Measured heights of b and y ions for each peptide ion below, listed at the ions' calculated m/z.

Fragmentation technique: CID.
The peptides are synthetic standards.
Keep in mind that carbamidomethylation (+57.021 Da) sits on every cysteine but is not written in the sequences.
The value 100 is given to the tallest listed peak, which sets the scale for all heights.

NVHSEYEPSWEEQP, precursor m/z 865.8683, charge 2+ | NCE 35
502.214 2 y4
567.252 3 b5
615.265 1 b10^2
679.786 5 b11^2
688.294 1 y5
730.315 7 b6
744.307 12 b12^2
775.326 2 y6
808.847 100 y13^2
859.358 2 b7
872.378 1 y7
1001.421 3 y8
1043.443 3 b9
1229.522 12 b10
1358.565 7 b11
1487.607 6 b12
1615.666 2 b13
1616.686 1 y13

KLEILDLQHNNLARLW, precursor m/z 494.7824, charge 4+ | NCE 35
273.163 1 y4^2
299.202 4 b5^2
329.705 2 y5^2
356.716 2 b6^2
371.229 1 b3
413.258 3 b7^2
422.235 7 y10^3
440.242 18 b11^3
460.577 6 y11^3
474.282 10 y3
477.287 2 b8^2
477.937 68 b12^3
484.313 19 b4
501.616 2 b13^3
512.278 4 y8^2
545.319 95 y4
553.649 2 b14^3
576.307 13 y9^2
591.344 2 b15^3
597.397 5 b5
602.838 2 b10^2
616.676 2 y15^3
632.849 8 y10^2
658.404 2 y5
659.859 100 b11^2
690.363 27 y11^2
712.424 10 b6
716.401 9 b12^2

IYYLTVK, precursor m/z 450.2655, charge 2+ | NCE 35
277.155 28 b2
347.229 2 y3
440.218 3 b3
460.313 4 y4
623.376 100 y5
786.440 16 y6

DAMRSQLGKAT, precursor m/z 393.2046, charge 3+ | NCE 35
120.066 3 y1
187.071 17 b2
237.610 2 b4^2
245.155 3 y5^2
281.126 1 b5^2
318.112 3 b3
319.198 2 y3
345.155 9 b6^2
352.701 2 y7^2
376.219 27 y4
401.697 5 b7^2
430.208 3 b8^2
430.751 21 y8^2
474.213 2 b4
489.303 22 y5
496.271 100 y9^2
529.774 6 b10^2
531.790 2 y10^2
561.245 1 b5
689.304 3 b6
704.394 1 y7

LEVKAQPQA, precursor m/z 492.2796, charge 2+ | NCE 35
218.114 2 y2
243.134 44 b2
315.166 71 y3
342.202 8 b3
383.727 3 b7^2
443.225 5 y4
447.756 100 b8^2
470.297 4 b4
514.262 3 y5
541.334 9 b5
642.357 16 y6
669.393 96 b6
741.425 60 y7
766.446 4 b7
870.468 2 y8

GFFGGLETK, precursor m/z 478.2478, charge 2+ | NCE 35
147.113 1 y1
205.097 25 b2
248.160 5 y2
352.166 20 b3
376.203 50 y7^2
377.203 5 y3
409.187 10 b4
449.737 2 y8^2
466.208 2 b5
490.287 3 y4
547.309 16 y5
579.293 5 b6
604.330 60 y6
708.335 6 b7
751.398 100 y7
809.383 6 b8